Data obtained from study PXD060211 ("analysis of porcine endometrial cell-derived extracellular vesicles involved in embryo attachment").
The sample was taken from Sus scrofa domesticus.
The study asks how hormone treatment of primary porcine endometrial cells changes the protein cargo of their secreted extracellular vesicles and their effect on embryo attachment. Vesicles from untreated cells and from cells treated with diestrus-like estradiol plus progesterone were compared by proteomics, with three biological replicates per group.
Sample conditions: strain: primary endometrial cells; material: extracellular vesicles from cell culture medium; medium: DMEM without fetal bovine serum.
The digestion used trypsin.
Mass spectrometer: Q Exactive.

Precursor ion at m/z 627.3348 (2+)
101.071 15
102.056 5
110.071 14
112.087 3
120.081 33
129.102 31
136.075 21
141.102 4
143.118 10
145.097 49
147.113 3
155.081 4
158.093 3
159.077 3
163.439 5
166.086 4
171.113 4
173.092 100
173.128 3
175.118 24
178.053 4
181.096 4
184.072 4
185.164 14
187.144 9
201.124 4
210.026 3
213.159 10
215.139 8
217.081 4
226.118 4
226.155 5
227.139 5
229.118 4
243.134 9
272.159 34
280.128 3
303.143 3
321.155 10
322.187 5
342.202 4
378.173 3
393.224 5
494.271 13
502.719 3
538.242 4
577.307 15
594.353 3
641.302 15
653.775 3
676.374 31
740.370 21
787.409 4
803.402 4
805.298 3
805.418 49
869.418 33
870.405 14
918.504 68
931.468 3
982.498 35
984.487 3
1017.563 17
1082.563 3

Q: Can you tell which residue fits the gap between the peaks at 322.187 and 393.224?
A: A gap of 71.037 fits alanine (A), residue mass 71.037.

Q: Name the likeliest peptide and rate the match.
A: TAVLEVM[Oxidation]TAFR - 0.99

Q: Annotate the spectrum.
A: 173.092 b2, 918.504 y8-CH4SO, 145.097 a2, 805.418 y7-CH4SO, 982.498 y8, 272.159 b3, 120.081 immonium F, 869.418 y7, 676.374 y6-CH4SO, 175.118 y1, 740.370 y6, 1017.563 y9-CH4SO, 641.302 y5, 577.307 y5-CH4SO, 185.164 VL-CO internal, 494.271 y4, 143.118 AV-CO internal, 213.159 VL internal, 321.155 y5^2, 243.134 LE internal, 215.139 LE-CO internal, 102.056 immonium E, 322.187 y2, 393.224 y3, 171.113 AV internal, 229.118 EV internal, 342.202 VLE internal, 201.124 EV-CO internal, 155.081 b2-H2O, 112.087 immonium R-NH3, 158.093 y1-NH3

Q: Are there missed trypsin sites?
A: None were missed.

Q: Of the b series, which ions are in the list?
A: b2 and b3.

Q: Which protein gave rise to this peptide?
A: Delta-aminolevulinic acid dehydratase (A0A4X1V2V7), residues 298 to 308; number of other genes with the same peptide: 3.